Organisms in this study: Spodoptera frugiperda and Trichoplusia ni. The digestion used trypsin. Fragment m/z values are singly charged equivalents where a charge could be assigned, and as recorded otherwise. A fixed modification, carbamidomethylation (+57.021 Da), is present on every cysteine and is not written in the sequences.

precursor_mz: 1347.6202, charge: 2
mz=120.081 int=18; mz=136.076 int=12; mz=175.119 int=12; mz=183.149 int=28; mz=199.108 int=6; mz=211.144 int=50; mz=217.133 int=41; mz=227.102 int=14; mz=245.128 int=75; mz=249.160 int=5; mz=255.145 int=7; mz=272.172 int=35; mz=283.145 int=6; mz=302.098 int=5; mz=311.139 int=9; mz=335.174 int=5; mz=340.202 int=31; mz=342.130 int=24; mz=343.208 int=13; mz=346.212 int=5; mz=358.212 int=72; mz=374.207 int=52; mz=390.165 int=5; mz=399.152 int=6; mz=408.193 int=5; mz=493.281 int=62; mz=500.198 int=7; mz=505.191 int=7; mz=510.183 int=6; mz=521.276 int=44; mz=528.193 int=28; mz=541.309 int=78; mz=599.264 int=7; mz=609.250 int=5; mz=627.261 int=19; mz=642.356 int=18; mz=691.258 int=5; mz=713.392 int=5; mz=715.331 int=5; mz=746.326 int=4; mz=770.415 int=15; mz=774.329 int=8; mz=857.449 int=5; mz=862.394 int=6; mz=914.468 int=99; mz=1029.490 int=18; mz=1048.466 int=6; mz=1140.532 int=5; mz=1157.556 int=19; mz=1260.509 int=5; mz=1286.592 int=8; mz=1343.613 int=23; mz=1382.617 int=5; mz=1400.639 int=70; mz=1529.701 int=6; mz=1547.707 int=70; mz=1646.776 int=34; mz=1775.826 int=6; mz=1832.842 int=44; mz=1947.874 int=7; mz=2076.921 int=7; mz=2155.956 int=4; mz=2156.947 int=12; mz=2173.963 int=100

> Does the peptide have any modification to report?
No.

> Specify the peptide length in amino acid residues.
26 amino acid residues.

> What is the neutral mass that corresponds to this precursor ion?
That works out to 2693.226 Da: (m/z − 1.00728) × 2.

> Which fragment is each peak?
* 175.119 = y1
* 272.172 = y2
* 343.208 = y3
* 541.309 = y5
* 642.356 = y6
* 713.392 = y7
* 770.415 = y8
* 857.449 = y9
* 914.468 = y10
* 1029.490 = y11
* 1157.556 = y12
* 1286.592 = y13
* 1343.613 = y14
* 1400.639 = y15
* 1547.707 = y16
* 1646.776 = y17
* 1775.826 = y18
* 1832.842 = y19
* 1947.874 = y20
* 2076.921 = y21
* 2173.963 = y22
* 245.128 = b2
* 358.212 = b3
* 521.276 = b4
* 862.394 = b7
* 1048.466 = b9
* 255.145 = y2-NH3
* 1140.532 = y12-NH3
* 1382.617 = y15-H2O
* 1529.701 = y16-H2O
* 2155.956 = y22-H2O
* 2156.947 = y22-NH3
* 340.202 = b3-H2O
* 217.133 = a2
* 493.281 = a4
* 183.149 = PL-CO internal
* 199.108 = TP internal
* 211.144 = PL internal
* 227.102 = PE internal
* 302.098 = EDG internal
* 342.130 = PED internal
* 374.207 = PLY internal
* 390.165 = YPE internal
* 399.152 = PEDG internal
* 505.191 = YPED internal
* 528.193 = PEDGE internal
* 627.261 = PEDGEV internal
* 715.331 = PLYPED internal
* 120.081 = imm(F)
* 136.076 = imm(Y)

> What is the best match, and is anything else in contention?
FPLYPEDGEVFGGEQDGSGATPTAPR
Assignment confidence: 99%